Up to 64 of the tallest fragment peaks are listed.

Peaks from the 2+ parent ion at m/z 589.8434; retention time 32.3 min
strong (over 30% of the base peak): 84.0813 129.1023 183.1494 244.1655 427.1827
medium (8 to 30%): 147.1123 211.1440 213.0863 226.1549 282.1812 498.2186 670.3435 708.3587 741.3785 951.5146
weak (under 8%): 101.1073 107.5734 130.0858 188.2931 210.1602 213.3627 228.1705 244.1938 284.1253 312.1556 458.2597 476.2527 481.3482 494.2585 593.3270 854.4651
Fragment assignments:
imm. K-NH3: 84.08
a1: 101.11
y1-H2O: 129.10
y1-NH3: 130.09
y1: 147.11
b2-H2O: 210.16
b2-NH3: 211.14
y2-H2O: 226.15
b2: 228.17
y2: 244.17
internal PLA: 282.18
internal APD: 284.13
internal PDV: 312.16
internal PDVD: 427.18
y4: 458.26
y9++: 476.25
internal PLAPD: 494.26
internal PLAPDV: 593.33
y6: 670.34
y7: 741.38
y8: 854.47
y9: 951.51
Proposed sequence: KVPLAPDVDPK - near certain, 99%
Modifications: none | Molecular formula: C54H91N13O16 | Theoretical neutral mass: 1177.6707 Da | Cleavages seen: 7 of 10 | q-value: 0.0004 | Observed mass: 1177.672 Da | Order not shown by the fragments: K1-V2, P6-D7, V8-D9

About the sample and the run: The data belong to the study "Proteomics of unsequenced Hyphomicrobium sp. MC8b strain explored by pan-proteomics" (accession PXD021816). The sample was sourced from Hyphomicrobium sp. MC8b. Sample conditions: strain: MC8b; material: cells; medium: mineral minimal medium; time: exponential phase; genome: PRJEB40967. Proteolysis: trypsin. Measurements were performed with Q Exactive HF as the instrument.